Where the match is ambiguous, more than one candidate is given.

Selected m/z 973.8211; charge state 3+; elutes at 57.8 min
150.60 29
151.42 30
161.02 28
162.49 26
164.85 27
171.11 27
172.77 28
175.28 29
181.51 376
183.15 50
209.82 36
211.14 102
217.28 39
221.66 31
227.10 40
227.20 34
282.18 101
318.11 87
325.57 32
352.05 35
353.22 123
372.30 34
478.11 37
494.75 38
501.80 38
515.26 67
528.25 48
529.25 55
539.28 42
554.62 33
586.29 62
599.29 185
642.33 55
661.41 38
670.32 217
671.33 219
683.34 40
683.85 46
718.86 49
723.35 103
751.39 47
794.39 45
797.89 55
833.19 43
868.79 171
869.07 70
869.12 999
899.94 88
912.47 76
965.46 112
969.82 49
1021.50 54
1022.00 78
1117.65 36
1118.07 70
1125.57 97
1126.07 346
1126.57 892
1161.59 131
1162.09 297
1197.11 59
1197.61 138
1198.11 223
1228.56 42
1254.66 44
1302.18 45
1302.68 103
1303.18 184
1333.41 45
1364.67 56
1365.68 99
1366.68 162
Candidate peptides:
- MGEPLAAPLLEGFASAPVTC(cam)LAHAGPEGR	high
PTMs: carbamidomethylation on C20 | Elemental formula: C128H203N35O39S2 | Error: -0.1 ppm | Explained intensity: 15% | Backbone bonds with an ion: 9 of 28
Interpreted peaks: {"515.26": "y5", "586.29": "y6", "723.35": "y7", "794.39": "y8", "1364.67": "y13", "1125.57": "y22^2", "318.11": "b3", "528.25": "b5", "599.29": "b6", "670.32": "b7", "1161.59": "b12-H2O", "642.33": "a7"}

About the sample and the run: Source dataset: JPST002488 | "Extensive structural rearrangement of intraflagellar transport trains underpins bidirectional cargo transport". The analysed material came from Chlamydomonas reinhardtii. The study determines the structure of retrograde intraflagellar transport trains in Chlamydomonas cilia using cryo-electron tomography and in situ cross-linking mass spectrometry. Cilia from a temperature-sensitive dynein-2 mutant, shifted to the restrictive temperature to enrich retrograde trains, were cross-linked with DSSO during deciliation. Size-exclusion fractions of the digest were analysed by LC-MS in two independent preparations. Experimental condition: strain: CC-4422 (dhc1b-3, mt+); genotype: dhc1b-3 temperature-sensitive dynein-2 heavy chain mutant; material: cilia; treatment: 34 °C for 10 hours, in situ DSSO cross-linking; medium: Tris-acetate-phosphate (TAP); extract: DSSO cross-linked peptides, size exclusion chromatography fraction; fraction: SEC A4. Proteins were proteolysed with trypsin. Measured on Orbitrap Eclipse.